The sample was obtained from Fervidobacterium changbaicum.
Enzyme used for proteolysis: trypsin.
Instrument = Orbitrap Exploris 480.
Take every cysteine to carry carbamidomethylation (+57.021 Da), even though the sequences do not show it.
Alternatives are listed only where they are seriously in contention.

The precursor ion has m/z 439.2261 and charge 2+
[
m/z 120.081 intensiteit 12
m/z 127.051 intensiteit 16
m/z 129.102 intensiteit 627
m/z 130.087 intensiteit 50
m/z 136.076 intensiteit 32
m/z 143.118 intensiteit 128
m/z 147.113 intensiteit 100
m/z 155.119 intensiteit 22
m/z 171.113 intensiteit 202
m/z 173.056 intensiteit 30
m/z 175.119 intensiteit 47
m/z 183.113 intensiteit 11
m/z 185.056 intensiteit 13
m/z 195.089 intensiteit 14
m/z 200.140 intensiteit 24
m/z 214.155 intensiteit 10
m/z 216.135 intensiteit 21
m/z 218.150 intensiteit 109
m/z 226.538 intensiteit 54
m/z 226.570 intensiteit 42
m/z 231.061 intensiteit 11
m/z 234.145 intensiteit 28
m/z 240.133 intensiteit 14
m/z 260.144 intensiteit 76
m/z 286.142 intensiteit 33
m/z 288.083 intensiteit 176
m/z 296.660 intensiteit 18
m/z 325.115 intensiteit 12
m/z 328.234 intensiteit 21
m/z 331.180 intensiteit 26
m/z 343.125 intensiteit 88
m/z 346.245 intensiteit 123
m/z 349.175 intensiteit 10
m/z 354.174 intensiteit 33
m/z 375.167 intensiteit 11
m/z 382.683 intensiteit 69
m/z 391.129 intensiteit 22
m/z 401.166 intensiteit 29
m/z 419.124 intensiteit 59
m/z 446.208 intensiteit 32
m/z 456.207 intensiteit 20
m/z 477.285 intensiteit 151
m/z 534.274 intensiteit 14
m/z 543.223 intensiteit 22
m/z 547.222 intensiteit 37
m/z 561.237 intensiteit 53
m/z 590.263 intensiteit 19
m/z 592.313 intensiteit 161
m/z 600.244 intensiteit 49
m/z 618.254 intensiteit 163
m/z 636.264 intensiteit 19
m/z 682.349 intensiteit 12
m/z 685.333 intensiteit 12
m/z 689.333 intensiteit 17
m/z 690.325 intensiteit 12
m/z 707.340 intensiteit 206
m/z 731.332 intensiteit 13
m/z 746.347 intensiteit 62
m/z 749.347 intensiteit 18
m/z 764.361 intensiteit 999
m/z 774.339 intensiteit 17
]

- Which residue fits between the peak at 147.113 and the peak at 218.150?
  The spacing of 71.037 matches alanine (A), whose residue mass is 71.037.

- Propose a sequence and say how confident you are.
  LGDDMKAK
Assignment confidence: 99%
Other contenders: none

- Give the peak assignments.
  764.361 is y7; 129.102 is y1-H2O; 707.340 is y6; 171.113 is b2; 288.083 is int GDD; 592.313 is y5; 477.285 is y4; 143.118 is a2; 346.245 is y3; 218.150 is y2; 147.113 is y1; 260.144 is int MK; 382.683 is y7^2+; 746.347 is y7-H2O; 419.124 is int GDDM; 130.087 is y1-NH3; 286.142 is b3; 354.174 is y6^2+; 446.208 is int DMKA; 173.056 is int GD; 401.166 is b4; 331.180 is int MKA; 200.140 is y2-H2O; 328.234 is y3-H2O; 296.660 is y5^2+; 689.333 is y6-H2O; 375.167 is int DMK; 231.061 is int DD

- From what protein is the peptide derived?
  Ferredoxin (CBS1_07995, A0ABX5QT23), residues 26 to 33.

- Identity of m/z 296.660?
  m/z 296.660, ion y5^2+, the last 5 residues (DMKAK), charge 2+.